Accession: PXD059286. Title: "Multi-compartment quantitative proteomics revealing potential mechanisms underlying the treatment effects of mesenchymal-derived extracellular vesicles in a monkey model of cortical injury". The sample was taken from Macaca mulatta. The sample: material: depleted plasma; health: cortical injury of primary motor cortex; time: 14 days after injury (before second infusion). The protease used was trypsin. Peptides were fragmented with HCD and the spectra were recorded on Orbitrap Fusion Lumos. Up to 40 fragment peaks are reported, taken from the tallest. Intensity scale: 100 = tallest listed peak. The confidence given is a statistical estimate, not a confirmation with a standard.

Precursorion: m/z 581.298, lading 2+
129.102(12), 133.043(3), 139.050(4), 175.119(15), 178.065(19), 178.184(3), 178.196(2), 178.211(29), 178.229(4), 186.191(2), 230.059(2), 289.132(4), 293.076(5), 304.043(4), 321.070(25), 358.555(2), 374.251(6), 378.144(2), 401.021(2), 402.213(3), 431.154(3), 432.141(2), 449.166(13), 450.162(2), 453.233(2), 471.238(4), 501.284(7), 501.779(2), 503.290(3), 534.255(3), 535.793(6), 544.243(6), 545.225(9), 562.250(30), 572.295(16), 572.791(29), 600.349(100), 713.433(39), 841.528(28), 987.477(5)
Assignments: y1+ +R (175.119), y3+ +AK (374.251), y5+ +PE (600.349), y6+ +L (713.433), y7+ +K (841.528), y8++ +C[+57.0215] (501.284), b2+ +C[+57.0215]C[+57.0215] (321.070), b3+ +K (449.166), b4+ +L (562.250), b8+ (987.477), b3-H2O+ (431.154), b3-NH3+ (432.141), b4-H2O+ (544.243), b4-NH3+ (545.225), a1+ (133.043), a2+ (293.076), a4+ (534.255), precursor-H2O++ (572.295), precursor-NH3++ (572.791), internal-C[+57.0215]K (289.132)
Best hit: C[+57.0215]C[+57.0215]KLPEAKR
Estimated confidence: secure
Chemical formula: C47H84N16O14S2; Cleavages seen: 6 of 8; Observed mass: 1160.581 Da